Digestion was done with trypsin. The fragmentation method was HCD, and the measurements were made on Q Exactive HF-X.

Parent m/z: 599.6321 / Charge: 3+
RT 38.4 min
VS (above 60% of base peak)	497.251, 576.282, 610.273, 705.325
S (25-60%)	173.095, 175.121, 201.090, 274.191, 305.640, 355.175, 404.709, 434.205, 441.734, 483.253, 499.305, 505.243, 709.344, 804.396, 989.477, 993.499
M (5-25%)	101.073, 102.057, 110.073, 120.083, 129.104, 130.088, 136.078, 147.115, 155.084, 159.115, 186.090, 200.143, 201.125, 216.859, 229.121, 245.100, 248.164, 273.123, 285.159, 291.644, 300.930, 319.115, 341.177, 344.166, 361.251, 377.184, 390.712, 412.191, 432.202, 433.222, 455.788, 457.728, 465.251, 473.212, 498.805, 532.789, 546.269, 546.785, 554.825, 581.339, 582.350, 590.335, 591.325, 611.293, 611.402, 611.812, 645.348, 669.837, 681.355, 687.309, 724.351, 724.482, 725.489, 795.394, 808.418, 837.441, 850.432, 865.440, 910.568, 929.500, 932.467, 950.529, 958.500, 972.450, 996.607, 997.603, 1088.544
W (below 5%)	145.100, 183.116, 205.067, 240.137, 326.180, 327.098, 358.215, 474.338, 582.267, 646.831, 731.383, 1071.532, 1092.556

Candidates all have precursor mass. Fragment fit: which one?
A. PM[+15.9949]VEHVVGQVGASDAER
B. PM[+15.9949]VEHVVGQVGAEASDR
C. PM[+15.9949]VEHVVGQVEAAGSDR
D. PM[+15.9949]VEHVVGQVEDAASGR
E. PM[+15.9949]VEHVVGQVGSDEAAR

Answer: C, PM[+15.9949]VEHVVGQVEAAGSDR.

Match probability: 98%
Peaks accounted for:
m/z 101.073: imm(Q)
m/z 102.057: imm(E)
m/z 110.073: imm(H)
m/z 173.095: internal-EA-CO
m/z 175.121: y1
m/z 186.090: internal-GQ
m/z 201.090: internal-EA
m/z 201.125: internal-VE-CO
m/z 229.121: internal-VE
m/z 245.100: b2
m/z 273.123: y2-NH3
m/z 285.159: internal-VGQ
m/z 305.640: b5 2+
m/z 344.166: b3
m/z 355.175: b6 2+
m/z 377.184: y3
m/z 404.709: b7 2+
m/z 433.222: b8 2+
m/z 434.205: y4
m/z 457.728: y9-H2O 2+
m/z 465.251: internal-VEHV
m/z 473.212: b4
m/z 497.251: b9 2+
m/z 505.243: y5
m/z 546.785: b10 2+
m/z 576.282: y6
m/z 610.273: b5
m/z 645.348: b6-CH4SO
m/z 646.831: b12 2+
m/z 687.309: y7-H2O
m/z 705.325: y7
m/z 709.344: b6
m/z 804.396: y8
m/z 808.418: b7
m/z 837.441: a8
m/z 865.440: b8
m/z 929.500: b9-CH4SO
m/z 972.450: y10-NH3
m/z 989.477: y10
m/z 993.499: b9
m/z 1071.532: y11-NH3
m/z 1088.544: y11
m/z 1092.556: b10